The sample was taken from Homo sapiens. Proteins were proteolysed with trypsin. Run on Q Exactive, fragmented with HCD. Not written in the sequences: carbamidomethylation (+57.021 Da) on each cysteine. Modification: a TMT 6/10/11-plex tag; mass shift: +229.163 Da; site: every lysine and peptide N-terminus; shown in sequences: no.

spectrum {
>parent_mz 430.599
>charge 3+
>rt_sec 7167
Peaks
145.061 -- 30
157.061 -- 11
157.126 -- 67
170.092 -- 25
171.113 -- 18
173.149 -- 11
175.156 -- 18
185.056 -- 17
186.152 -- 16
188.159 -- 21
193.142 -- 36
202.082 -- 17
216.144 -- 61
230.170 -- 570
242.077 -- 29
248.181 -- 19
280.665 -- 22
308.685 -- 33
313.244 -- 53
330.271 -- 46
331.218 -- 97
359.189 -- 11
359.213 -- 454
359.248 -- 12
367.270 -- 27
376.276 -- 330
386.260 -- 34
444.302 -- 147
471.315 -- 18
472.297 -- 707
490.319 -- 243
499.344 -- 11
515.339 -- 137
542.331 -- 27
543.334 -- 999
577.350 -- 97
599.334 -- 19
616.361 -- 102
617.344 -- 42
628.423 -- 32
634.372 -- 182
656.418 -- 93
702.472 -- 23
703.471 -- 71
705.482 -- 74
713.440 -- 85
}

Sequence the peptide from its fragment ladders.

Taking the precursor at m/z 430.599 with its charge of 3+, we get a neutral mass of 1288.775 Da.

y ladder as read from the C-terminus, with water plus a proton (19.018) as the base:
y1 376.276: +357.258 = K(+229.16)
y2 490.319: +114.043 = N
y3 577.350: +87.031 = S
y4 634.372: +57.022 = G
What is left from the last y ion to MH+: 655.41 = residues left unassigned

b-ion ladder, read starting at the N-terminus, from a single proton (1.007):
b1 359.213: +358.206 = E with the terminal +229.16
b2 472.297: +113.084 = L/I
b3 543.334: +71.037 = A
b4 656.418: +113.084 = L/I
b5 713.440: +57.022 = G
Subtract the last b ion from the whole peptide (MH+, less water): 558.33 = residues left unassigned

Matched peptide: ELALGSNK. Calculated mass: 1288.776 Da. The masses do not tell L from I, so that choice is not read from the ladders.

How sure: 0.99
Peak labels: {"GS internal": 145.06, "LG internal": 171.11, "SN internal": 202.08, "whole tag": 230.17, "y3-NH3^2": 280.67, "y4-H2O^2": 308.69, "a1": 331.22, "b1": 359.21, "y1-NH3": 359.25, "y1": 376.28, "a2": 444.30, "b2": 472.30, "y2": 490.32, "a3": 515.34, "b3": 543.33, "y3": 577.35, "y4-H2O": 616.36, "y4-NH3": 617.34, "a4": 628.42, "y4": 634.37, "b4": 656.42, "b5": 713.44}